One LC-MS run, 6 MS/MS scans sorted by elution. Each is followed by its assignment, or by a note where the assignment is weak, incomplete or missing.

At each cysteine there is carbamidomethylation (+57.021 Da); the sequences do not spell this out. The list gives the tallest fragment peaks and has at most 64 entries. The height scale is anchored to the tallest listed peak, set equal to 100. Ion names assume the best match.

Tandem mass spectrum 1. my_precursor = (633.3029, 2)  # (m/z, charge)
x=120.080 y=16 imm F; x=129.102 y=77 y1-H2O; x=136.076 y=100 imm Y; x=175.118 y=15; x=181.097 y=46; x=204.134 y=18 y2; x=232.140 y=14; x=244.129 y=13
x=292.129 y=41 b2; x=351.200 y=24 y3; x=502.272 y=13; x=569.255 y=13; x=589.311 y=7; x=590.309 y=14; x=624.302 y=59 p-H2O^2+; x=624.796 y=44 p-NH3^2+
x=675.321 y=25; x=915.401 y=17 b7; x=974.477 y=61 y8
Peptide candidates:
1. YQESNRHFGK: possible
Observed mass: 1264.591 Da

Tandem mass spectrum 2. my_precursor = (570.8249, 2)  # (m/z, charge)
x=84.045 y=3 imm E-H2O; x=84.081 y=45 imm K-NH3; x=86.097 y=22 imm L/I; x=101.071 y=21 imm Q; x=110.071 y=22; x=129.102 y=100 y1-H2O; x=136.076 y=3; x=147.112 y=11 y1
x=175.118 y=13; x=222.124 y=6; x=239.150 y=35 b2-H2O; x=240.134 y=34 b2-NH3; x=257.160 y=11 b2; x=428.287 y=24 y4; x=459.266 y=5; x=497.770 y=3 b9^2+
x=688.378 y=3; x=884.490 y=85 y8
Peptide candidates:
1. KQPVMEPLAK: probable
Formula: C51H89N13O14S
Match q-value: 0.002
Species: Pseudomonas putida
Observed mass: 1139.635 Da

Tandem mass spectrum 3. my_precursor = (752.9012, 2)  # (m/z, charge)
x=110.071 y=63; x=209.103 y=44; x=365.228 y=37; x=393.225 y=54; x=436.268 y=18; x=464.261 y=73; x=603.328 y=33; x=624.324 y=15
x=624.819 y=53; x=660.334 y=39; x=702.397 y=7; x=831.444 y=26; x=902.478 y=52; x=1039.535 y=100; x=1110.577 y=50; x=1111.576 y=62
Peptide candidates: no reliable match
Observed mass: 1503.788 Da

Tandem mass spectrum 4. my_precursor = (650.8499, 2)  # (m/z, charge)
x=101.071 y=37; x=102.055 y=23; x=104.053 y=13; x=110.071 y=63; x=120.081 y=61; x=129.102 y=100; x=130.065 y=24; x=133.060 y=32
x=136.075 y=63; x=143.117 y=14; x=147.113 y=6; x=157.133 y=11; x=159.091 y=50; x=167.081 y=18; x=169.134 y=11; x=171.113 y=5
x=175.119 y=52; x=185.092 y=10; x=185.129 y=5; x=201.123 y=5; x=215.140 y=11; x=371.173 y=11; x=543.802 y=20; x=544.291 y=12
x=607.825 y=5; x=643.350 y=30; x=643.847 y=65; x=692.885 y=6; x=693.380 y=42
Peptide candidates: no reliable match
Observed mass: 1299.685 Da

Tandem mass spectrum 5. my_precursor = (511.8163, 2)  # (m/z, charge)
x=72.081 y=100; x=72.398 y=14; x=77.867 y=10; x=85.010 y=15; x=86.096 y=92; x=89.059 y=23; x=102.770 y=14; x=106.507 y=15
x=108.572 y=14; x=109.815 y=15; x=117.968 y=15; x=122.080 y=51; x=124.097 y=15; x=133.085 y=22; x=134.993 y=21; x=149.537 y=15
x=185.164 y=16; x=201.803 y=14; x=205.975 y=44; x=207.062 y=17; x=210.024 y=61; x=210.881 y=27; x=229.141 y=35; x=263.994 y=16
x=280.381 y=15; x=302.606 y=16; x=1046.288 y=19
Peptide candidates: unassigned
Observed mass: 1021.618 Da

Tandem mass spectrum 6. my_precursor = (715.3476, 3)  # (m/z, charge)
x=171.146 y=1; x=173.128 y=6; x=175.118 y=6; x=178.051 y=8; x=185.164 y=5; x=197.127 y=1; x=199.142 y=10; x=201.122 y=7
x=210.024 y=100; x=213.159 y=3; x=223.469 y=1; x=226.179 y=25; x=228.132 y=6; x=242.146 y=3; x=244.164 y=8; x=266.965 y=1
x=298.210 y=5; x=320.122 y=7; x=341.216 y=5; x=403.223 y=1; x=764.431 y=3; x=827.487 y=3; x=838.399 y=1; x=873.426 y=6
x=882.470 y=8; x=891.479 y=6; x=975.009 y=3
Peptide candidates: no reliable match
Observed mass: 2143.021 Da

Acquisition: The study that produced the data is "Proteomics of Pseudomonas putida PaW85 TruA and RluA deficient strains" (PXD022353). The material is from Pseudomonas putida KT2440. Experimental condition: strain: PaW85 (KT2440 isogenic); material: whole cells; genotype: wild type; medium: M9 glucose + casamino acids; time: mid-log phase. Proteins were subjected to digestion with trypsin. Instrument for these spectra: LTQ Orbitrap XL.